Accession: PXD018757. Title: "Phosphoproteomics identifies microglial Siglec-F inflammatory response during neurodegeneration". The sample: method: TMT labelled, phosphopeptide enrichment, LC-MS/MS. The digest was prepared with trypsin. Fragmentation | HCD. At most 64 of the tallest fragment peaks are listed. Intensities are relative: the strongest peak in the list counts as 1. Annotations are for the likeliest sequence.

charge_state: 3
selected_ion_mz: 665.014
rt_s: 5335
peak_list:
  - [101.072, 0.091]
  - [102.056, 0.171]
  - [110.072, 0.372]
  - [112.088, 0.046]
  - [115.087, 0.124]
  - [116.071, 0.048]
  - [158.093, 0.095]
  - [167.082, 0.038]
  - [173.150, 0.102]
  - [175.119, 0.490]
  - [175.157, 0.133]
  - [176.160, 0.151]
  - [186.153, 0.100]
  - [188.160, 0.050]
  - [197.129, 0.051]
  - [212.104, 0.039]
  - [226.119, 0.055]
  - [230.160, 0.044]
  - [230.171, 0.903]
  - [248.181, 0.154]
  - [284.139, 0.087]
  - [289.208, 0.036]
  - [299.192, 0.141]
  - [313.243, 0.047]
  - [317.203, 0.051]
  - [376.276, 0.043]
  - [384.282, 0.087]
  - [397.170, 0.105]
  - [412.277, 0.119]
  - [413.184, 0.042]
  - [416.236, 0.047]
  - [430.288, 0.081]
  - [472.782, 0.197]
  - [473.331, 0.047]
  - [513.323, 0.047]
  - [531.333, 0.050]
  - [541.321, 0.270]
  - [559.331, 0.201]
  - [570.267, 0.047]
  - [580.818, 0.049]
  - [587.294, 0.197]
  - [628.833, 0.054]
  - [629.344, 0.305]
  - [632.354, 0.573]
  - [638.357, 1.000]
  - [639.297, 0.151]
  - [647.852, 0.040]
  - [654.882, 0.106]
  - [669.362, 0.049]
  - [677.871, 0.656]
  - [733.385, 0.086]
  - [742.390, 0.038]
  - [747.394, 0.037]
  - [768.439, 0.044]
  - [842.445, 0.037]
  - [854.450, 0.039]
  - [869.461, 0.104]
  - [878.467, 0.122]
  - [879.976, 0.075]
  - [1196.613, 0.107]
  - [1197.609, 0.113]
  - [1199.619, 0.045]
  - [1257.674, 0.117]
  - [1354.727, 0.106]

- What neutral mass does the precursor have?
  1992.020 Da = 3 × (m/z − 1.00728).

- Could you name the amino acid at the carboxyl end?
  Arginine, written R.

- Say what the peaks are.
  Imm-E = 102.056, Imm-R-NH3 = 112.088, y1-NH3 = 158.093, y1 = 175.119, intact tag = 230.171, int PW = 284.139, b1 = 397.170, b2-H3PO4 = 412.277, int PWE = 413.184, y5^2 = 472.782, b3-H3PO4 = 541.321, y4-NH3 = 570.267, y7^2 = 580.818, y4 = 587.294, y8^2 = 629.344, precursor-H3PO4^3 = 632.354, b3 = 639.297, b8-H3PO4^2 = 654.882, y9-NH3^2 = 669.362, y9^2 = 677.871, y10-H2O^2 = 733.385, y10^2 = 742.390, y8 = 1257.674, y9 = 1354.727

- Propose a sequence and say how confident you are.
  (+229.16)-S(+79.97)LEPPSEK(+229.16)PWER, secure